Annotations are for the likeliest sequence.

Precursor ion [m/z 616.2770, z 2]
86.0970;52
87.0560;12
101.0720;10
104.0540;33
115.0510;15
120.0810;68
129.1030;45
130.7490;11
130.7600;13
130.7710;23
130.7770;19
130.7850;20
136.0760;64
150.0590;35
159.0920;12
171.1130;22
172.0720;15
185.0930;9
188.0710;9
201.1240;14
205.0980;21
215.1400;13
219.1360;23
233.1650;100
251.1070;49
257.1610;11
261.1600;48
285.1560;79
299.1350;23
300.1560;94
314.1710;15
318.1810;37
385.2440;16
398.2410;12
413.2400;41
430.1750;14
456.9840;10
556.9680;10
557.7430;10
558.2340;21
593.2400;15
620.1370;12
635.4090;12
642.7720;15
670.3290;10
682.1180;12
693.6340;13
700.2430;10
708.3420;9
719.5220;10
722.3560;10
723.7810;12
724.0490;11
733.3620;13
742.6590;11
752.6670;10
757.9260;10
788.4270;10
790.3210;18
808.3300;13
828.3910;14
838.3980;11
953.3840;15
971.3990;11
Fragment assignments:
150.06  y1 +M
251.11  y2 +T
808.33  y7
971.40  y8 +Y
261.16  b2 +FI
722.36  b6
790.32  y7-H2O
953.38  y8-H2O
233.17  a2
299.14  int(PSN)
430.18  int(PSNM)
558.23  int(PSNMQ)
86.10  immonium L/I
87.06  immonium N
101.07  immonium Q
104.05  immonium M
120.08  immonium F
136.08  immonium Y
Proposed peptide: FIYPSNMQTM
Match confidence: firm
Alternatives: -
Chemical formula: C55H82N12O16S2
Bond coverage: 5 of 9
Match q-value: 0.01
From protein: FMR1-interacting protein NUFIP2 (NUFIP2, Q7Z417)
Position in protein: 472-481
Neutral mass: 1230.539 Da
Order not shown by the fragments: F1-I2, P4-N6, M7-Q8

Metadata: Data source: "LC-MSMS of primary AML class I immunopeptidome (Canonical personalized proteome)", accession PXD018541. The sample was sourced from Homo sapiens. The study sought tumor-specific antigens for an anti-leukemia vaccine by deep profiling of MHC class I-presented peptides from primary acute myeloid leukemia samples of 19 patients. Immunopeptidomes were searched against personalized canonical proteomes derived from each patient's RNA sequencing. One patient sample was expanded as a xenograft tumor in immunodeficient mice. Conditions of this sample: material: xenograft tumor from NSG mouse; clinical group: acute myeloid leukemia; extract: MHC class I peptides. Protease: none. Source instrument: Q Exactive HF.